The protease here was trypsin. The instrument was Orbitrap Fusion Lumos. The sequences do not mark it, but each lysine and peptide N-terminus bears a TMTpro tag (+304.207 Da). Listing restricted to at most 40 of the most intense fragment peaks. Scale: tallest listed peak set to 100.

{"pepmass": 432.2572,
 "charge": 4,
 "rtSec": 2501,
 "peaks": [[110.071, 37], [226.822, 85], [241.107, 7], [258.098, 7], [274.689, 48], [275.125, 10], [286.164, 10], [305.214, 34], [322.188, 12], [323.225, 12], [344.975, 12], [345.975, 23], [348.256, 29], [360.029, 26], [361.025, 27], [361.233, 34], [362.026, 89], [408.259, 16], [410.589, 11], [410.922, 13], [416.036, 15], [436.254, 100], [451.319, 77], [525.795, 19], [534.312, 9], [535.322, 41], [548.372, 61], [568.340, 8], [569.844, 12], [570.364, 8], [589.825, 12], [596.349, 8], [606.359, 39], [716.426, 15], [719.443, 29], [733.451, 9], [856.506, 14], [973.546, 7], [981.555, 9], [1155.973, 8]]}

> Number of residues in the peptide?
The peptide has 10 residues.

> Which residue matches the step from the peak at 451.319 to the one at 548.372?
Between the peaks lies a gap of 97.053, matching proline (P), for which the residue mass is 97.053.

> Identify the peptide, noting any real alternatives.
  MVALHHGQPK - almost certain, 99%

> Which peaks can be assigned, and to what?
  451.32 y1
  548.37 y2
  274.69 y2++
  733.45 y4
  596.35 y8++
  436.25 b1
  535.32 b2
  606.36 b3
  719.44 b4
  856.51 b5
  525.80 b7++
  589.83 b8++
  716.43 y4-NH3
  408.26 a1
  275.13 int. HH
  322.19 int. ALH
  110.07 imm(H)
  305.21 cleaved tag